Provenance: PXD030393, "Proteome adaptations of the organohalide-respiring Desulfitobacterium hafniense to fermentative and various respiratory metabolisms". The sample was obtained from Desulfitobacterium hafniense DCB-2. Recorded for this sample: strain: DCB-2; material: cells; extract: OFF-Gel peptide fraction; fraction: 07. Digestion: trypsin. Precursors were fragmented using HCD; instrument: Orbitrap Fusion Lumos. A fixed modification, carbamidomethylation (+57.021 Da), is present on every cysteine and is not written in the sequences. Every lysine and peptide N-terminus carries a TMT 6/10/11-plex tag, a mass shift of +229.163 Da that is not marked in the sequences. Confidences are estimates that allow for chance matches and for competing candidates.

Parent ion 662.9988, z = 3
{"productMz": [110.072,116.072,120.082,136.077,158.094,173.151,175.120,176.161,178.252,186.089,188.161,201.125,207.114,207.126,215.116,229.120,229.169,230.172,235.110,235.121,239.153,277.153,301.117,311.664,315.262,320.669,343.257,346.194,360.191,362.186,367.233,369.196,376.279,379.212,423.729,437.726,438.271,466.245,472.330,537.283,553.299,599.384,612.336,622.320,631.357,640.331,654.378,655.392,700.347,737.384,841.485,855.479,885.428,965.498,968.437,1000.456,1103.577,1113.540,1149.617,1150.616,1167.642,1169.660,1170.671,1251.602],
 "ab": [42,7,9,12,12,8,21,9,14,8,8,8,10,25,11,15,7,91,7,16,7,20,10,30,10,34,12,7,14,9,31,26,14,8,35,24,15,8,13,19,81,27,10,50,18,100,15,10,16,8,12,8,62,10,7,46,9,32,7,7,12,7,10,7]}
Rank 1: HADSPHLDGQYASFGR
Conf.: 0.99
Runners-up: none
Modified residues: only the fixed ones
Chemical formula: C84[13C]4H128N25[15N]O27
Precursor error: +10.0 ppm
Matched intensity: 75%
Cleavages seen: 13 of 15
Source protein: Peptidyl-prolyl cis-trans isomerase (Dhaf_2997, B8FYU7)
Position in protein: 118-133
Neutral mass: 1985.975 Da
Termini: one end was not made by the enzyme
Assignments:
  110.072 imm(H)
  120.082 imm(F)
  136.077 imm(Y)
  158.094 y1-17
  175.120 y1
  186.089 GQ internal
  201.125 LD-28 internal
  207.114 YA-28 internal
  207.126 PH-28 internal
  215.116 y2-17
  229.120 LD internal
  230.172 whole tag
  235.110 YA internal
  235.121 PH internal
  277.153 b3^2+
  301.117 DGQ internal
  311.664 b4-18^2+
  320.669 b4^2+
  360.191 b5-18^2+
  362.186 y3-17
  367.233 b1
  369.196 b5^2+
  379.212 y3
  437.726 b6^2+
  438.271 b2
  466.245 y4
  537.283 y5
  553.299 b3
  612.336 a4
  622.320 b4-18
  640.331 b4
  700.347 y6
  737.384 b5
  885.428 y8
  1000.456 y9
  1113.540 y10